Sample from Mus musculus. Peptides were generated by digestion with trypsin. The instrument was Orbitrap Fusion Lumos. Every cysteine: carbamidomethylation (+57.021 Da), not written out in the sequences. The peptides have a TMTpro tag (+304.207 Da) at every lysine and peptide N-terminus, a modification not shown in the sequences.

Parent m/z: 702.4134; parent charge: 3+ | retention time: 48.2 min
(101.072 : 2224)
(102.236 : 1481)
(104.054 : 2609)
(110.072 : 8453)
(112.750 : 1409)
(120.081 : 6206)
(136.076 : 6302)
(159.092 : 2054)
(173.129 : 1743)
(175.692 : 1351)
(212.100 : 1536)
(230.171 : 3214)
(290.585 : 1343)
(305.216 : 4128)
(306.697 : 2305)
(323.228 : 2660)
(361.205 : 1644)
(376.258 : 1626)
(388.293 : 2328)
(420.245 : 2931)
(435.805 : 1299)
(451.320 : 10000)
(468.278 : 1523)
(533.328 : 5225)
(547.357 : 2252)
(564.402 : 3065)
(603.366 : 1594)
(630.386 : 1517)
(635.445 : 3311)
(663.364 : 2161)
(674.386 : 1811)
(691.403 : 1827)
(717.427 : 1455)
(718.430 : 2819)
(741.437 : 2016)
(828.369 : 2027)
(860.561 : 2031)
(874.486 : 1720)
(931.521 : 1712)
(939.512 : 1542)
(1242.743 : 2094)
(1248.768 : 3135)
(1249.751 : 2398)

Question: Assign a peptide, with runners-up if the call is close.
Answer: DLPPFGINSPQALK - 99%

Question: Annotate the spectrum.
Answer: [(101.072, "immonium Q"), (120.081, "immonium F"), (305.216, "tag ion"), (420.245, "b(1)"), (451.320, "y(1)"), (533.328, "b(2)"), (564.402, "y(2)"), (630.386, "b(3)"), (635.445, "y(3)"), (860.561, "y(5)"), (874.486, "b(5)"), (931.521, "b(6)")]

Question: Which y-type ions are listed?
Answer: y1, y2, y3 and y5.

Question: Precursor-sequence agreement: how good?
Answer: The error is +0.3 ppm, given a calculated m/z of 702.4132.

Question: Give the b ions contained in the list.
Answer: b1, b2, b3, b5 and b6.

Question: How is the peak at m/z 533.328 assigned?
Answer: mz=533.328; ion=b(2); description=the first 2 residues (DL), charge 1+